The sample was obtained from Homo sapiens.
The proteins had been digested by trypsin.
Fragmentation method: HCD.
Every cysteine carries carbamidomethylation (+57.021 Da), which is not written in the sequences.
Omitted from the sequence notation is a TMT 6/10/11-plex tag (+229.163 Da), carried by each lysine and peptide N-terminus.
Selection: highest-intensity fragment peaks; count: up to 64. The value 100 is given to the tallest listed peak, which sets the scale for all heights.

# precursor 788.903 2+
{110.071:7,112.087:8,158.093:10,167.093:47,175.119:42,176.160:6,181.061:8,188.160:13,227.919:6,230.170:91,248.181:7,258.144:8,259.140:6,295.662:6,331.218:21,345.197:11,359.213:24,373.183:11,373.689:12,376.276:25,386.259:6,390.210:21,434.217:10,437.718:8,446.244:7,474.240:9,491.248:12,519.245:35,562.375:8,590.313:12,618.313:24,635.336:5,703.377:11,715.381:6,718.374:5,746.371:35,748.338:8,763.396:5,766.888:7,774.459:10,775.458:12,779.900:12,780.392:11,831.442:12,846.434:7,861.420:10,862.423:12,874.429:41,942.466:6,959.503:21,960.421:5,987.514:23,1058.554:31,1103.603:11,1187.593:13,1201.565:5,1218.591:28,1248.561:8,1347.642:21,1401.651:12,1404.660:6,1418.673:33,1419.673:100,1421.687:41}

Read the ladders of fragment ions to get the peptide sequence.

From precursor m/z 788.903 and charge 2+, the neutral mass comes to 1575.791 Da.

y ladder, starting at 19.018 for water plus a proton, read from the C-terminus:
y1 175.119: +156.101 = R
y3 390.210: +215.091 = a gap (could be N + T, or Q + S, in either order)
y ion 703.377: +313.167 = a stretch of undetermined residues
y ion 1218.591: +515.214 = a stretch of undetermined residues
Subtract the last y ion from the whole peptide (MH+): 358.21 = E with the terminal +229.16

The b ions, taken from the N-terminus, build up from a proton (1.007):
b1 359.213: +358.206 = E with the terminal +229.16
b2 519.245: +160.032 = C(+57.02)
b3 618.313: +99.068 = V
b4 746.371: +128.058 = Q
b5 874.429: +128.058 = Q
b6 987.514: +113.085 = L/I
b7 1058.554: +71.040 = A
b8 1187.593: +129.039 = E
Interval from the last b ion to the full peptide (MH+ less H2O): 371.20 = a stretch of undetermined residues

What the steps support is ECVQQLAE[215.091]R; they leave the rest open. Any L could be I.

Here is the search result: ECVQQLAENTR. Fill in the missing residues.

NT accounts for the 215.091 gap (calc. 215.091).
Peptide mass: 1575.788 Da (calculated).

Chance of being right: 0.99
Fragment matches: 112.087 = R-NH3 immonium, 158.093 = y1-NH3, 175.119 = y1, 230.170 = tag ion, 259.140 = y2-NH3, 331.218 = a1, 359.213 = b1, 373.183 = y3-NH3, 390.210 = y3, 491.248 = a2, 519.245 = b2, 590.313 = a3, 618.313 = b3, 703.377 = y6, 718.374 = a4, 746.371 = b4, 779.900 = prec-H2O++, 780.392 = prec-NH3++, 846.434 = a5, 874.429 = b5, 942.466 = y8-NH3, 987.514 = b6, 1058.554 = b7, 1187.593 = b8, 1201.565 = y10-NH3, 1218.591 = y10